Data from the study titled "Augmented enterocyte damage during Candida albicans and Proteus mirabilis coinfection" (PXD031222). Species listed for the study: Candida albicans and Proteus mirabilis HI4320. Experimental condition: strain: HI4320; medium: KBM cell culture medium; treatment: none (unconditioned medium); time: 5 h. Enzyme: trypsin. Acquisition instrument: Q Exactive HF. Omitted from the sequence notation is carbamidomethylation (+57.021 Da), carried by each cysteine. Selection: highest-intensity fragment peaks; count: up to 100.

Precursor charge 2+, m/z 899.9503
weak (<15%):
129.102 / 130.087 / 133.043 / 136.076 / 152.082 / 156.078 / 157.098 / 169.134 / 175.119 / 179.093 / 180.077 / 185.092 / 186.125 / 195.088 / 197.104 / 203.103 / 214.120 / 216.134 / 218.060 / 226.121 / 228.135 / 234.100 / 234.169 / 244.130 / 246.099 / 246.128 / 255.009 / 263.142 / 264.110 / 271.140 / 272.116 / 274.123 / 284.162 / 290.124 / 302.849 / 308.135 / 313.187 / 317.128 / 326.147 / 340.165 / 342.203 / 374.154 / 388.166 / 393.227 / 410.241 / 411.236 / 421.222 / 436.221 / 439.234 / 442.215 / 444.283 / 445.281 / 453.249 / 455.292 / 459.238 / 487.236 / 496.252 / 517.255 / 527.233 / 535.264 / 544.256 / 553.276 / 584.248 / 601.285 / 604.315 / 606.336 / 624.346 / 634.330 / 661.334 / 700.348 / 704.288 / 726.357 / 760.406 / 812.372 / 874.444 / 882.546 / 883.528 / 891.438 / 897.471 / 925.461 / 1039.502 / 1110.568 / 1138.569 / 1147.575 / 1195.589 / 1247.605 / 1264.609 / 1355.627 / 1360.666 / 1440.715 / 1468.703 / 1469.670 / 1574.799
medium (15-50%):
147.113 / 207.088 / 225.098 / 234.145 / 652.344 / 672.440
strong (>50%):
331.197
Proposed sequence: HSTLGGVCLNVGCIPSK
Certainty: very strong
Modifications: only the fixed ones
Formula: C75H127N23O24S2
Monoisotopic mass: 1797.8866 Da
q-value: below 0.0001
Protein match: Dihydrolipoyl dehydrogenase (lpdA, B4F0Y6)
Protein positions: 38-54
Order taken from the database: H1-S2
Peak assignments: y3 at 331.197; b2 at 225.098; y2 at 234.145; y1 at 147.113; b7 at 652.344; b2-H2O at 207.088; y6 at 661.334; y1-H2O at 129.102; b10 at 1039.502; b3-H2O at 308.135; internal PS at 185.092; internal CLN at 388.166; y3-H2O at 313.187; y4 at 444.283; b8 at 812.372; a2 at 197.104; y1-NH3 at 130.087; y2-H2O at 216.134; internal GV at 157.098; b13 at 1355.627; b6 at 553.276; b9 at 925.461; imm(C(cam)) at 133.043; b3 at 326.147; a7 at 624.346; b12 at 1195.589; b4 at 439.234; b5 at 496.252; b4-H2O at 421.222; b11 at 1138.569; y7 at 760.406; internal LN at 228.135; y10 at 1147.575; internal VCLN at 487.236; y13 at 1360.666; internal CL-CO at 246.128; b7-H2O at 634.330; internal GC at 218.060; y8 at 874.444; internal NV-CO at 186.125; internal GVC at 317.128; a4 at 411.236; y5 at 604.315; internal NV at 214.120; internal CL at 274.123; a14 at 1440.715; y15 at 1574.799; b6-H2O at 535.264; a11 at 1110.568; p-NH3++ at 891.438; b14 at 1468.703; internal NVG at 271.140